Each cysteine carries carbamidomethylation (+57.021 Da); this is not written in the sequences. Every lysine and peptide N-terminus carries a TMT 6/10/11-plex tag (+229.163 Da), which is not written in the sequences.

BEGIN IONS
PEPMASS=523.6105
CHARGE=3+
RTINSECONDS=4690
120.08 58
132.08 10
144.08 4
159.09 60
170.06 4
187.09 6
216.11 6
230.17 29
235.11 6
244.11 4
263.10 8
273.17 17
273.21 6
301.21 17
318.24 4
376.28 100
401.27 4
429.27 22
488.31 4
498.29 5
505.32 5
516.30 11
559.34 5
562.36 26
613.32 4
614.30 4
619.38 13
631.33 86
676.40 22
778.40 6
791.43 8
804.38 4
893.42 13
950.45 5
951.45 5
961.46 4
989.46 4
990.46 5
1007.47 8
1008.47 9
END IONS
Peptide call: AQSDFDGGWK
Probability: 0.99
Chemical formula: C65[13C]8H107N15[15N]2O21; Error: +3.8 ppm; Cleavages seen: 9 of 9; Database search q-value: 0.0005; Protein match: Major membrane immunogen, membrane-anchored lipoprotein (Dhaf_1503, B8FP30); Organism: Desulfitobacterium hafniense; Precursor neutral mass: 1567.810 Da; Cleavage: one end was not made by the enzyme; Residues the ladder does not order: none
Peak labels: 376.28 = y1, 562.36 = y2, 619.38 = y3, 676.40 = y4, 791.43 = y5, 301.21 = b1, 429.27 = b2, 516.30 = b3, 631.33 = b4, 778.40 = b5, 893.42 = b6, 950.45 = b7, 1007.47 = b8, 273.17 = y2-NH3^2, 498.29 = b3-H2O, 613.32 = b4-H2O, 614.30 = b4-NH3, 989.46 = b8-H2O, 273.21 = a1, 401.27 = a2, 488.31 = a3, 216.11 = internal GW-CO, 235.11 = internal DF-CO, 244.11 = internal GW, 263.10 = internal DF, 120.08 = imm. F, 159.09 = imm. W, 230.17 = whole tag, 951.45 = b7 13C, 1008.47 = b8 13C

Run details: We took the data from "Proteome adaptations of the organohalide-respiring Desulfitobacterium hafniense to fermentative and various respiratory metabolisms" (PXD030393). In terms of species, the sample is from Desulfitobacterium hafniense DCB-2. Conditions of this sample: strain: DCB-2; material: cells; extract: OFF-Gel peptide fraction; fraction: 01. The digest was prepared with trypsin. Fragmentation: HCD; instrument: Orbitrap Fusion Lumos.